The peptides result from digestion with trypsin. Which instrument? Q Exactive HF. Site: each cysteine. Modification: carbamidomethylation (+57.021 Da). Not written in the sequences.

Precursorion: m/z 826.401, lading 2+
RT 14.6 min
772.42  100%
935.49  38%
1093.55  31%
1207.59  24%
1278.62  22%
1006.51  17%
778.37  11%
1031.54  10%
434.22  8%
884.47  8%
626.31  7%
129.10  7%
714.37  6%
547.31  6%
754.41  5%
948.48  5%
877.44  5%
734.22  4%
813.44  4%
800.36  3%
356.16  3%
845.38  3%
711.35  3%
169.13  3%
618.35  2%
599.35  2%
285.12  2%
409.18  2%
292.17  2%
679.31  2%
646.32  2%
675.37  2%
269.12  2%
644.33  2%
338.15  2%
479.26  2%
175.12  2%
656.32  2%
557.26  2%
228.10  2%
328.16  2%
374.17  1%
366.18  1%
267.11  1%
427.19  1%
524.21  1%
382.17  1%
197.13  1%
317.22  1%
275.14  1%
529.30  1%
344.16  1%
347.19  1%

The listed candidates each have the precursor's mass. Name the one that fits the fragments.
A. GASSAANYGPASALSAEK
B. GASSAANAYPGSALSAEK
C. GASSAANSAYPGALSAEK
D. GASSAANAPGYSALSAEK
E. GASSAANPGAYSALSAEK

The answer is C, GASSAANSAYPGALSAEK.

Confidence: secure, 99%
Interpreted peaks: 772.42 [y8], 935.49 [y9], 1093.55 [y11], 1207.59 [y12], 1278.62 [y13], 1006.51 [y10], 434.22 [y4], 129.10 [y1-H2O], 547.31 [y5], 754.41 [y8-H2O], 356.16 [b5-H2O], 618.35 [y6], 285.12 [b4-H2O], 675.37 [y7], 374.17 [b5], 427.19 [b6-H2O], 529.30 [y5-H2O], 344.16 [int(SAAN)], 347.19 [y3]